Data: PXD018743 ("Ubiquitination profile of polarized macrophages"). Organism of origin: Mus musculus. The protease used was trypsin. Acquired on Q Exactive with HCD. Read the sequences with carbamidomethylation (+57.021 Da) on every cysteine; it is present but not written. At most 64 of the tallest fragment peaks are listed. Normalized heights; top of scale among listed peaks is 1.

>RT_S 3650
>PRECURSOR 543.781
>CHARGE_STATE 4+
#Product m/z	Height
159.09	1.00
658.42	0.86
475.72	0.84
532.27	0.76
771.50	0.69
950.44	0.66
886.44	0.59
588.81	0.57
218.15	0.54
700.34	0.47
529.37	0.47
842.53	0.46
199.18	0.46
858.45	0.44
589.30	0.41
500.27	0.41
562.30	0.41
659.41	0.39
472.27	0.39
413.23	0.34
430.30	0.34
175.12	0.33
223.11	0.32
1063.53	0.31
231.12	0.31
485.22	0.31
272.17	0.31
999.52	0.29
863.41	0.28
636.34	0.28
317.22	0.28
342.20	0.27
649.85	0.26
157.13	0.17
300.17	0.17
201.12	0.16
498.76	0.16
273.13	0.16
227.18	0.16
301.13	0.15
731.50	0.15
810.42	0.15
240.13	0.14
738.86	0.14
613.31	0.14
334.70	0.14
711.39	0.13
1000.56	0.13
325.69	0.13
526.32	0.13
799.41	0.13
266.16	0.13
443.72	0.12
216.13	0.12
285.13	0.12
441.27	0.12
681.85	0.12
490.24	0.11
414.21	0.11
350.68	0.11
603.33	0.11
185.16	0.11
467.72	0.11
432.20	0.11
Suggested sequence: KHFPSVNWLISYSKYM(ox)R
Match confidence: 0.99
Intensity explained: 49%
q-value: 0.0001
Measured neutral mass: 2171.095 Da
Fragment assignments: {"Imm-W": 159.09, "y1": 175.12, "b2": 266.16, "y5++": 350.68, "b3": 413.23, "int NWL": 414.21, "y6++": 432.20, "y7-CH4SO++": 443.72, "y7++": 475.72, "y3": 485.22, "b8-NH3++": 490.24, "b8++": 498.76, "y8-CH4SO++": 500.27, "y8++": 532.27, "y9++": 588.81, "b10-NH3++": 603.33, "y4": 613.31, "y5-CH4SO": 636.34, "y10-CH4SO++": 649.85, "y10++": 681.85, "y5": 700.34, "y11++": 738.86, "y6-CH4SO": 799.41, "b7": 810.42, "y6": 863.41, "y7-CH4SO": 886.44, "y7": 950.44, "y8-CH4SO": 999.52, "y8": 1063.53}